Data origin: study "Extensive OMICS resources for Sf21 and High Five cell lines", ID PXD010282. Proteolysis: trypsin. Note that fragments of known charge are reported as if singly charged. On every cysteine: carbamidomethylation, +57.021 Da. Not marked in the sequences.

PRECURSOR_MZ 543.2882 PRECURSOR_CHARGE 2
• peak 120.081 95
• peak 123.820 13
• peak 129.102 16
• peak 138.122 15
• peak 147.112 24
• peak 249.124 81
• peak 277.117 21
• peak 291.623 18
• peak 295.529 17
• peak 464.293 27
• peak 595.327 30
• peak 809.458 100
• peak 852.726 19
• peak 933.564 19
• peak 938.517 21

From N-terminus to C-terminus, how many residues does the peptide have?
Number of residues: 9.

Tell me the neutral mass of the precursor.
Result 1084.562 Da; calc: (m/z − 1.00728) × 2.

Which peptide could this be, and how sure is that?
FETIMGFLK 0.99

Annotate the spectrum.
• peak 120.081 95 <immonium F>
• peak 123.820 13 <unknown>
• peak 129.102 16 <y1-H2O>
• peak 138.122 15 <unknown>
• peak 147.112 24 <y1>
• peak 249.124 81 <a2>
• peak 277.117 21 <b2>
• peak 291.623 18 <unknown>
• peak 295.529 17 <unknown>
• peak 464.293 27 <y4>
• peak 595.327 30 <y5>
• peak 809.458 100 <y7>
• peak 852.726 19 <unknown>
• peak 933.564 19 <unknown>
• peak 938.517 21 <unknown>

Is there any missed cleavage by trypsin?
No site was missed.

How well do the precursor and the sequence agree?
Calculation gives m/z 543.2886, hence an error of -0.8 ppm.

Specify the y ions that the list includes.
y1, y4, y5 and y7.